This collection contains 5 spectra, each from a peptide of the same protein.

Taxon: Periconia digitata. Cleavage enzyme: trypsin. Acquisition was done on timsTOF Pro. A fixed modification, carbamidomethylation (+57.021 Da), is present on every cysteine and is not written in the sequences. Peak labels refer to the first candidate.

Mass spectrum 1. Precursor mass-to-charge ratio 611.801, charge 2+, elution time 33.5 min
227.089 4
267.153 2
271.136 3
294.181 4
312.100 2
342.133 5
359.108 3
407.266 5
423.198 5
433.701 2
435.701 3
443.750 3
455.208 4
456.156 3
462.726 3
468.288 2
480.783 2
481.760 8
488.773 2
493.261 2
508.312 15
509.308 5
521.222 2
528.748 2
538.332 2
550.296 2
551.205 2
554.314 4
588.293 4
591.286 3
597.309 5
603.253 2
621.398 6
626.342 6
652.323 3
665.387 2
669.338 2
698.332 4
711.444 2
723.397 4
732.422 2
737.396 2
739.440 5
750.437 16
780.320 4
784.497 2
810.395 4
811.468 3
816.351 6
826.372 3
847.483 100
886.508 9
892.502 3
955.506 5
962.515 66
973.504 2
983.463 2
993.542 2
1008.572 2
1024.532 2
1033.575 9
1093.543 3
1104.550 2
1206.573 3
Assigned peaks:
mz,ion
294.181,y2+ +FK
407.266,y3+ +L
508.312,y4+ +T
621.398,y5+ +I
750.437,y6+ +E
847.483,y7+ +P
962.515,y8+ +D
481.760,y8++
1093.543,y9+ +M
816.351,b7+
732.422,y6-H2O+
554.314,int. PEITL
Candidates:
#1 EMDPEITLFK, very high

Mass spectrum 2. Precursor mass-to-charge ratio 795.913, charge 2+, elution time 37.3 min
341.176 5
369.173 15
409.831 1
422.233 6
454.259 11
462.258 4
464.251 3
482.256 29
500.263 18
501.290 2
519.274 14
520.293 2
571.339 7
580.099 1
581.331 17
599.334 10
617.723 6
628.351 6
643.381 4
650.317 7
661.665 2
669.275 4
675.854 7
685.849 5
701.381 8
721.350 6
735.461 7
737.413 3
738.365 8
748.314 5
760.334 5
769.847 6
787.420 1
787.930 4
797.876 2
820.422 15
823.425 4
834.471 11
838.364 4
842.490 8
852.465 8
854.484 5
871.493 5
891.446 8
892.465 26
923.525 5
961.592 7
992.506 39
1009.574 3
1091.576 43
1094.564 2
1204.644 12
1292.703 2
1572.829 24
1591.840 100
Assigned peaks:
mz,ion
462.258,y4+
519.274,y5+ +G
650.317,y6+ +M
721.350,y7+ +A
820.422,y8+ +V
891.446,y9+ +A
992.506,y10+ +T
1091.576,y11+ +V
1204.644,y12+ +I
500.263,b5+
599.334,b6+ +V
369.173,b4-H2O+
482.256,b5-H2O+
581.331,b6-H2O+
852.465,b9-H2O+
923.525,b10-H2O+
571.339,a6+
787.420,p-NH3++
Candidates:
#1 EIGSIVTAVAMGDLSK, very high

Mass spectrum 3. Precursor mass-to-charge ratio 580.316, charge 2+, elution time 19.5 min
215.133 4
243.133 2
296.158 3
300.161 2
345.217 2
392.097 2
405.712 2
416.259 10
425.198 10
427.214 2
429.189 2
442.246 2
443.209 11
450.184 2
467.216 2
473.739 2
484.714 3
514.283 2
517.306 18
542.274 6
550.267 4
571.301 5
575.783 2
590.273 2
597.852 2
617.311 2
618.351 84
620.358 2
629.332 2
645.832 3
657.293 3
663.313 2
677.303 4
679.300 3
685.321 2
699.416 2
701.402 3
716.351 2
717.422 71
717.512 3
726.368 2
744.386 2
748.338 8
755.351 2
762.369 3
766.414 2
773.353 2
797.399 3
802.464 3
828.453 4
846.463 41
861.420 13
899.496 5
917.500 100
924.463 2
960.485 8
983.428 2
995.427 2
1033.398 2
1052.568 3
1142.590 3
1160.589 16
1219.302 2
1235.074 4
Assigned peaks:
mz,ion
416.259,y4+
517.306,y5+ +T
618.351,y6+ +T
717.422,y7+ +V
846.463,y8+ +E
917.500,y9+ +A
243.133,b2+ +EI
443.209,b4+ +AE
542.274,b5+ +V
699.416,y7-H2O+
828.453,y8-H2O+
899.496,y9-H2O+
296.158,b3-H2O+
425.198,b4-H2O+
726.368,b7-H2O+
797.399,b8-H2O+
514.283,a5+
Candidates:
#1 EIAEVTTAVAR, very high

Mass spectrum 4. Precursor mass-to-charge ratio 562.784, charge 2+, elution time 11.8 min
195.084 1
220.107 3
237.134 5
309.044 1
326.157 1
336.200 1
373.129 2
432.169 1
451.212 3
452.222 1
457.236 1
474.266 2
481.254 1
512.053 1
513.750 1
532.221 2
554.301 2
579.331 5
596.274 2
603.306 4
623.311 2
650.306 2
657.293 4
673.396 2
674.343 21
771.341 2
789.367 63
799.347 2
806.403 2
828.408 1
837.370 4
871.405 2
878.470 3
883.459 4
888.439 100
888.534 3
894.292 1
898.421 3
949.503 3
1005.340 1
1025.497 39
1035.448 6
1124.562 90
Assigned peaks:
mz,ion
474.266,y4+
603.306,y5+ +E
674.343,y6+ +A
789.367,y7+ +D
888.439,y8+ +V
1025.497,y9+ +H
237.134,b2+ +VH
336.200,b3+ +V
326.157,b6++ +DAE
837.370,b8+ +GE
457.236,y4-NH3+
871.405,y8-NH3+
1124.562,p+
Candidates:
#1 VHVDAEGEIR, very high

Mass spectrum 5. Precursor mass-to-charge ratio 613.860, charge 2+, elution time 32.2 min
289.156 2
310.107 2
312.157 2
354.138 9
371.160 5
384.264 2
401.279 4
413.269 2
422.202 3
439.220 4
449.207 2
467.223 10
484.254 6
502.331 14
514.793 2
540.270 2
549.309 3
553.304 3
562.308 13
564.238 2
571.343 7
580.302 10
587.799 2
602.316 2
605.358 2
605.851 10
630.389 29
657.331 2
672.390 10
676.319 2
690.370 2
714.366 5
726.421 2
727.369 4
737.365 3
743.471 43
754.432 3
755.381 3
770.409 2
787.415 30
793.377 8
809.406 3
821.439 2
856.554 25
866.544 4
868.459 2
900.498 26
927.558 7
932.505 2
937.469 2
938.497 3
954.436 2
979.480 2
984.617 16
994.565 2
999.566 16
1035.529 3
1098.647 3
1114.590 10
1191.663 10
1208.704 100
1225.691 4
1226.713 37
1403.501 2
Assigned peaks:
mz,ion
401.279,y3+ +LLR
502.331,y4+ +T
630.389,y5+ +Q
743.471,y6+ +I
856.554,y7+ +L
984.617,y8+ +Q
1098.647,y9+ +N
371.160,b3+ +QNQ
484.254,b4+ +L
384.264,y3-NH3+
354.138,b3-NH3+
467.223,b4-NH3+
580.302,b5-NH3+
809.406,b7-NH3+
605.358,p-NH3++
1226.713,p+
Candidates:
#1 QNQLIQTLLR, very high
Apparently also in the isolation window: IDVLDTPDVIK, 2+, precursor 614.34. Ions: y5+ 571.343, y6+ 672.390, y7+ 787.415, y8+ 900.498, y9+ 999.566, y10+ 1114.590

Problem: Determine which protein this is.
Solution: histidine kinase (PDIGIT_LOCUS12871, A0A9W4XQ99).

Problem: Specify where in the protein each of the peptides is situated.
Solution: EIGSIVTAVAMGDLSK (216-231), EMDPEITLFK (239-248), EIAEVTTAVAR (495-505), VHVDAEGEIR (604-613), QNQLIQTLLR (1224-1233).

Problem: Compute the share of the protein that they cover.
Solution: Covered: 57 of 1334 residues = 4%.